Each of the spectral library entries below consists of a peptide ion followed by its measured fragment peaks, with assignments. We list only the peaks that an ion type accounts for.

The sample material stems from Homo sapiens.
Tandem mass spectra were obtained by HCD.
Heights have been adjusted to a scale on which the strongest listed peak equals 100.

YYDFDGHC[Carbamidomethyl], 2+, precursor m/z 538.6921
```text
110.071 | 6 imm(H)
120.081 | 2 imm(F)
136.075 | 100 imm(Y)
179.048 | 3 y(1)
195.087 | 4 int GH
279.097 | 2 int YD
298.096 | 2 y(2)-H2O
299.138 | 44 a(2)
310.113 | 5 int DGH
316.106 | 13 y(2)
327.133 | 4 b(2)
373.127 | 10 y(3)
442.157 | 5 b(3)
457.182 | 4 int FDGH
470.144 | 3 y(4)-H2O
488.154 | 17 y(4)
617.211 | 3 y(5)-H2O
635.222 | 12 y(5)
732.238 | 4 y(6)-H2O
750.248 | 19 y(6)
895.299 | 1 y(7)-H2O
913.311 | 6 y(7)
```
Probability correct: 99%